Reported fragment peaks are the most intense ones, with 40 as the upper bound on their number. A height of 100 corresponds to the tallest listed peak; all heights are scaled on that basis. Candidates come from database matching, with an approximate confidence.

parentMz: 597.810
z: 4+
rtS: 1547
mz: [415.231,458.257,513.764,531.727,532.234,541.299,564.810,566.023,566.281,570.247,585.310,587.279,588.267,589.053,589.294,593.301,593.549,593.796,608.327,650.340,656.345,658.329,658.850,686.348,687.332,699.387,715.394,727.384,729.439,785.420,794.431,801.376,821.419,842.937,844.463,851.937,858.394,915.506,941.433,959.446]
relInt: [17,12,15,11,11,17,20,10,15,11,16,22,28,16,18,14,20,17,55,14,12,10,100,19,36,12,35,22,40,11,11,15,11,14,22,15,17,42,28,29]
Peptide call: KGTENGVN[Deamidated]GTLTSNVADSPRNKK, 0.90; alternatively KGTEN[Deamidated]GVNGTLTSNVADSPRNKK, 0.05
Positional isomers that this scan does not fully resolve.
Modified residues: deamidation on N8; Share of listed intensity explained: 68%; From protein: Translocating chain-associated membrane protein 1 (TRAM1, Q15629); Species: Homo sapiens; Stretches of unproven order: K1-G6, N14-V15, S18-K23
Interpreted peaks (best match): y(8)²⁺ 458.257, y(10)²⁺ 564.810, b(6)-NH3 570.247, b(6) 587.279, precursor-H2O⁴⁺ 593.301, precursor-NH3⁴⁺ 593.549, precursor-NH3⁴⁺ isotope 593.796, y(11)²⁺ 608.327, y(12)-NH3²⁺ 650.340, y(12)²⁺ 658.850, b(7) 686.348, y(13)²⁺ 715.394, y(6) 729.439, y(15)-H2O²⁺ 785.420, y(15)²⁺ 794.431, b(8) 801.376, y(16)-H2O²⁺ 842.937, y(7) 844.463, y(16)²⁺ 851.937, b(9) 858.394, y(8) 915.506, b(10)-H2O 941.433, b(10) 959.446

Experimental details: The sample is from Homo sapiens. Sample details: strain: U2OS; treatment: hydroxyurea; time: 24 h; extract: His10-SUMO-2 conjugate purification (denaturing). The proteins were cleaved with trypsin. How were the ions fragmented? By HCD.